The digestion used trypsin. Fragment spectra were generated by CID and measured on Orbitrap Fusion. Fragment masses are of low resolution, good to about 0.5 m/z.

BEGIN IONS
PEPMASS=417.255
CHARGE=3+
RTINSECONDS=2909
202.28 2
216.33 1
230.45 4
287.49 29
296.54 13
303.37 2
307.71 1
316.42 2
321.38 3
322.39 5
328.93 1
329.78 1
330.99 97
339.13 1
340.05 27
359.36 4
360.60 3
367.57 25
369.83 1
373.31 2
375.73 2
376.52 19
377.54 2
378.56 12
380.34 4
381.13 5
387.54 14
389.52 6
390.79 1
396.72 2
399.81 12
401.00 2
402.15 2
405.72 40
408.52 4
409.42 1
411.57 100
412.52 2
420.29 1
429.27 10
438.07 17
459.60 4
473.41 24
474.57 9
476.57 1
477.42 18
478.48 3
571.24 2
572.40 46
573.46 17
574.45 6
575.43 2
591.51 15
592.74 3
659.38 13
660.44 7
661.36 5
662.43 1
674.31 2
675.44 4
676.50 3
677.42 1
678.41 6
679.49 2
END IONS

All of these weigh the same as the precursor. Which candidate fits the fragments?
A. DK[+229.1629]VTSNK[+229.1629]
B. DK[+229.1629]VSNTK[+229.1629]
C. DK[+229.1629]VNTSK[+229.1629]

B
Matched b and y ions: 8 for A, 13 for B and 7 for C.

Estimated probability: 90%
Fragment assignments: y(3) 2+ = 296.54, y(4) 2+ = 340.05, y(1)-NH3 = 359.36, y(1) = 376.52, y(1) isotope = 377.54, b(5)-H2O 2+ = 378.56, b(5) 2+ = 387.54, y(5) 2+ = 389.52, prec-H2O 3+ = 411.57, b(6) 2+ = 438.07, b(2) = 473.41, b(2) isotope = 474.57, y(2) = 477.42, y(2) isotope = 478.48, b(3) = 572.40, b(3) isotope = 573.46, y(3) = 591.51, b(4) = 659.38, b(4) isotope = 660.44, y(4) = 678.41, y(4) isotope = 679.49